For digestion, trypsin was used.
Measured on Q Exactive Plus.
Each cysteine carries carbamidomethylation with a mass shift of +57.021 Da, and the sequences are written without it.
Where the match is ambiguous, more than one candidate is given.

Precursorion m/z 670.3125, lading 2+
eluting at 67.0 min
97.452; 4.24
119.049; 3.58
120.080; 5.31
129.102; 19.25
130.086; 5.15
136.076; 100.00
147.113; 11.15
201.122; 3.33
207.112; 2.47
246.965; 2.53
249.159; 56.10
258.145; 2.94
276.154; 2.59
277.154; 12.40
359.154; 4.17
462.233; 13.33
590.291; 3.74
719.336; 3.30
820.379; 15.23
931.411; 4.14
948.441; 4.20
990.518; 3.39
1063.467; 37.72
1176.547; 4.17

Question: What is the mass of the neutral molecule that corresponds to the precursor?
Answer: M = (m/z − 1.00728) × 2 = 1338.610 Da.

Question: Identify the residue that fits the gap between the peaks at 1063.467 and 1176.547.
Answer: The residue mass of leucine or isoleucine (L/I) is 113.084, which matches the gap of 113.080.

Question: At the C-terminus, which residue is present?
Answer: Lysine, K.

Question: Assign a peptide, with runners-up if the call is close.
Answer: {"YLDQTEQWEK": "99%"}

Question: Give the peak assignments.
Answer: 129.102 [y1-H2O], 130.086 [y1-NH3], 136.076 [Imm-Y], 147.113 [y1], 249.159 [a2], 258.145 [y2-H2O], 276.154 [y2], 277.154 [b2], 359.154 [internal QTE], 462.233 [y3], 590.291 [y4], 719.336 [y5], 820.379 [y6], 931.411 [y7-NH3], 948.441 [y7], 1063.467 [y8], 1176.547 [y9]

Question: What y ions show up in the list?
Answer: y1, y2, y3, y4, y5, y6, y7, y8 and y9.

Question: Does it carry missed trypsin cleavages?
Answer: The peptide contains none.